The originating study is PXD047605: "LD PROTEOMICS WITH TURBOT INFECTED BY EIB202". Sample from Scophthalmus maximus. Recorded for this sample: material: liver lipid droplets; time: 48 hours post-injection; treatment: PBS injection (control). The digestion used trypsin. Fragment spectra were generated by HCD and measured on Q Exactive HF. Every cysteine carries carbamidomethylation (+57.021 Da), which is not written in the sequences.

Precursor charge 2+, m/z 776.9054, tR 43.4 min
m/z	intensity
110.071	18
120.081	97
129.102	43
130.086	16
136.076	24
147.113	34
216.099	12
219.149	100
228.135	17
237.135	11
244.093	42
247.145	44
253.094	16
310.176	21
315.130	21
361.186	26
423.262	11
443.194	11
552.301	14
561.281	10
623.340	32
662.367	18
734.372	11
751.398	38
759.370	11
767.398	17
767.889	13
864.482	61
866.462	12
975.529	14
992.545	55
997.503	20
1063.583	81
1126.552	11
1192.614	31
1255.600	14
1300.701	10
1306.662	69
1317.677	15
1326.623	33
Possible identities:
  FVNEAQLQAELYK [99%]
Chemical formula: C71H109N17O22
Theoretical neutral mass: 1551.7933 Da
Mass error: +1.9 ppm
Intensity explained: 77%
Bond coverage: 11 of 12
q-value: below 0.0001
Observed mass: 1551.796 Da
Peak assignments: 120.081 [imm. F]; 129.102 [y1-H2O]; 130.086 [y1-NH3]; 136.076 [imm. Y]; 147.113 [y1]; 216.099 [internal NE-CO]; 219.149 [a2]; 244.093 [internal NE]; 247.145 [b2]; 310.176 [y2]; 315.130 [internal NEA]; 361.186 [b3]; 423.262 [y3]; 552.301 [y4]; 623.340 [y5]; 734.372 [y6-NH3]; 751.398 [y6]; 864.482 [y7]; 992.545 [y8]; 1063.583 [y9]; 1192.614 [y10]; 1306.662 [y11]